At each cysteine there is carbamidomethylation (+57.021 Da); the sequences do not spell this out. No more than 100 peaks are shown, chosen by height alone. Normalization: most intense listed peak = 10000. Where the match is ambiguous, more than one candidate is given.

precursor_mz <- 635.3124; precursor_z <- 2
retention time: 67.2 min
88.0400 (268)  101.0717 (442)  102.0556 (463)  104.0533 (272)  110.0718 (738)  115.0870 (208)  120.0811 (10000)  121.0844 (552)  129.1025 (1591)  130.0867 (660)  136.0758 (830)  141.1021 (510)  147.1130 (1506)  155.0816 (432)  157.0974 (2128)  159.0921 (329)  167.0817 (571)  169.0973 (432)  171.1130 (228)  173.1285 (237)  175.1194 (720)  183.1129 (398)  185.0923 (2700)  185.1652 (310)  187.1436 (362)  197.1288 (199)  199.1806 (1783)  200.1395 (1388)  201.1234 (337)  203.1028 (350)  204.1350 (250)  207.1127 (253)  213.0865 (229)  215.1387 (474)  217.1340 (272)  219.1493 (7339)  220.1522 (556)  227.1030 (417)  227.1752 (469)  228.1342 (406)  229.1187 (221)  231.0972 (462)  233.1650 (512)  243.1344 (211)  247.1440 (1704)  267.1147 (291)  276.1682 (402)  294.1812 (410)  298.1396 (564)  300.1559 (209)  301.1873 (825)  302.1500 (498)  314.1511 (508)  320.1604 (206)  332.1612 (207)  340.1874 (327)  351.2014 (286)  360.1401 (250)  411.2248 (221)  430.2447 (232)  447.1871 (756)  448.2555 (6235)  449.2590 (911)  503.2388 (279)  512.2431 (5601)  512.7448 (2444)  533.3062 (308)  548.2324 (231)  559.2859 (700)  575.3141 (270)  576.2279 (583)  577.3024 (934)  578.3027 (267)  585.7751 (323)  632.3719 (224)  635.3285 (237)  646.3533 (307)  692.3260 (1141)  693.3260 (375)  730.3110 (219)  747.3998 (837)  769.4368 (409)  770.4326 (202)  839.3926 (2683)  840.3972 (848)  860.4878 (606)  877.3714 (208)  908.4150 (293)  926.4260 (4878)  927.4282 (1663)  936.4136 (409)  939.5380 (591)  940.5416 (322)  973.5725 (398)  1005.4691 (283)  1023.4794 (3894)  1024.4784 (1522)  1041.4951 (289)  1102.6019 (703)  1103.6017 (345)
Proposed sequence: VFPSFDEPGFK
Confidence: confident
Other possibilities: -
Molecular formula: C62H84N12O17; Theoretical neutral mass: 1268.6077 Da; Mass error: +2.0 ppm; Organism: Myxococcus xanthus; Stretches of unproven order: none
Assignments: 147.1130 = y1, 294.1812 = y2, 351.2014 = y3, 448.2555 = y4, 577.3024 = y5, 692.3260 = y6, 839.3926 = y7, 926.4260 = y8, 1023.4794 = y9, 512.2431 = y9++, 585.7751 = y10++, 247.1440 = b2, 129.1025 = y1-H2O, 130.0867 = y1-NH3, 276.1682 = y2-H2O, 430.2447 = y4-H2O, 559.2859 = y5-H2O, 908.4150 = y8-H2O, 1005.4691 = y9-H2O, 503.2388 = y9-H2O++, 219.1493 = a2, 155.0816 = int(PG), 157.0974 = int(PS-CO), 167.0817 = int(PS-H2O), 185.0923 = int(PS), 227.1030 = int(EP), 302.1500 = int(PGF), 314.1511 = int(FPS-H2O), 332.1612 = int(FPS), 447.1871 = int(PSFD), 576.2279 = int(PSFDE), 88.0400 = imm. D, 102.0556 = imm. E, 120.0811 = imm. F, 121.0844 = imm. F isotope, 220.1522 = a2 isotope, 449.2590 = y4 isotope, 512.7448 = y9++ isotope, 578.3027 = y5 isotope, 693.3260 = y6 isotope, 840.3972 = y7 isotope, 927.4282 = y8 isotope, 1024.4784 = y9 isotope

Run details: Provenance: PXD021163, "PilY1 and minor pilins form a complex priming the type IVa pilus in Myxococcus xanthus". Organism(s): Myxococcus xanthus DK 1622. The sample: strain: DK1622 derivative. Proteolysis: trypsin. For these measurements the instrument was Q Exactive.